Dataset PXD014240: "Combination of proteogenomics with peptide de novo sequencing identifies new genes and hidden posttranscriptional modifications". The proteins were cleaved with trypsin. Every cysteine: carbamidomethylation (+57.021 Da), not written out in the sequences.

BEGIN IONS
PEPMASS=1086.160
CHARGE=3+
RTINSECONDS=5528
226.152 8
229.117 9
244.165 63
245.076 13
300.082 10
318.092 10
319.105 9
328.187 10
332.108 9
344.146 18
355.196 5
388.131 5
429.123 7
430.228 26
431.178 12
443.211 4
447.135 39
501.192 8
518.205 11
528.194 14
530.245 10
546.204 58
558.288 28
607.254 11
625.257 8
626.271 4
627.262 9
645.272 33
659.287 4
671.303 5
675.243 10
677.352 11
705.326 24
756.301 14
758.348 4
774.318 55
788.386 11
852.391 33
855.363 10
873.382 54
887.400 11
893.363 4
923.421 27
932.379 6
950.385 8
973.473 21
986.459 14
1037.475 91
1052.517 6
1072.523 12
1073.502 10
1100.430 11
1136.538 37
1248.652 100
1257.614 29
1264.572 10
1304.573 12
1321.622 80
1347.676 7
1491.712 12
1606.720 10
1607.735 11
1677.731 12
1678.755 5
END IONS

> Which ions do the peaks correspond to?
1037.475 [y10] | 1321.622 [y13] | 244.165 [y2] | 546.204 [b5] | 774.318 [b7] | 873.382 [b8] | 447.135 [b4] | 1136.538 [y11] | 645.272 [b6] | 852.391 [y8] | 1257.614 [y13-CH4SO] | 558.288 [y6] | 923.421 [y9] | 430.228 [y4] | 705.326 [y7] | 973.473 [y10-CH4SO] | 344.146 [internal-DEV] | 528.194 [b5-H2O] | 986.459 [b9] | 756.301 [b7-H2O] | 245.076 [internal-DE] | 1491.712 [y15] | 431.178 [internal-SDEV] | 1304.573 [b12] | 518.205 [a5] | 318.092 [b3] | 1073.502 [b10] | 855.363 [b8-H2O] | 300.082 [b3-H2O] | 328.187 [internal-EVV] | 332.108 [internal-SDE] | 229.117 [internal-EV] | 627.262 [b6-H2O] | 319.105 [internal-SCA] | 429.123 [b4-H2O] | 355.196 [y3-H2O] | 443.211 [internal-DEVV]

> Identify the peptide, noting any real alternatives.
* DSDEVVEVISCASSTADGLGQVNAFM(+15.99)GAGEPK 0.99